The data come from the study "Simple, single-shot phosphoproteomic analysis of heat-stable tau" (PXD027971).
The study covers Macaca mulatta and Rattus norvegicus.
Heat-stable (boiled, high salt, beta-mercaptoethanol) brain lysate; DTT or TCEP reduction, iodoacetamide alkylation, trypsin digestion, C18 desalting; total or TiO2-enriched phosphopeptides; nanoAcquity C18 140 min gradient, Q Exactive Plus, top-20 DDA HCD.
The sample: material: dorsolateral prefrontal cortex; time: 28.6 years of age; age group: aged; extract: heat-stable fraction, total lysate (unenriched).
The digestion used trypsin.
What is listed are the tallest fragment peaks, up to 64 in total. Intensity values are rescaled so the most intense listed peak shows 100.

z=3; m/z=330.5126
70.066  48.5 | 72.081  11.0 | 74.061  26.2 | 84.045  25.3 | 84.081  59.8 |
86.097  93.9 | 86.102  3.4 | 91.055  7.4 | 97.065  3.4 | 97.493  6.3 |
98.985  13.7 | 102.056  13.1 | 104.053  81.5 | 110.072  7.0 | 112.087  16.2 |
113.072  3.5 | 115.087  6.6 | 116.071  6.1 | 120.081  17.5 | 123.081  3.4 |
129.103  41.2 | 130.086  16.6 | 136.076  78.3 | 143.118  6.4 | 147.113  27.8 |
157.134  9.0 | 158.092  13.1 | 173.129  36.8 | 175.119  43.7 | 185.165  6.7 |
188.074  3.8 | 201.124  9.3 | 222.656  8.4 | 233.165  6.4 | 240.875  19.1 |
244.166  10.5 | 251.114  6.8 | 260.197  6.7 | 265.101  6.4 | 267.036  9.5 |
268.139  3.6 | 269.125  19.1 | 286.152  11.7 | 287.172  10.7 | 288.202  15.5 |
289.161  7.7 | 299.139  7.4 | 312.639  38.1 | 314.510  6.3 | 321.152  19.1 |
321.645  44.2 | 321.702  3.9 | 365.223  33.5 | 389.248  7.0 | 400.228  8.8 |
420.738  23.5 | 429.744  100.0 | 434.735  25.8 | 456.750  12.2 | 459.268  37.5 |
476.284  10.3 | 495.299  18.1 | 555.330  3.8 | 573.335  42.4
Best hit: MERPSTLR - very high, 99%
Mods: none
Theoretical neutral mass: 988.5124 Da
Intensity explained: 46%
Precursor neutral mass: 988.516 Da
Order taken from the database: none
Peak identities: y7++ (429.744), imm. L/I (86.097), imm. M (104.053), imm. P (70.066), y1 (175.119), y5 (573.335), y6++ (365.223), imm. T (74.061), imm. E-H2O (84.045), y7-H2O++ (420.738), imm. R-NH3 (112.087), y2 (288.202), y1-NH3 (158.092), imm. E (102.056), y5++ (287.172), y4 (476.284), y3 (389.248), y5-H2O (555.330)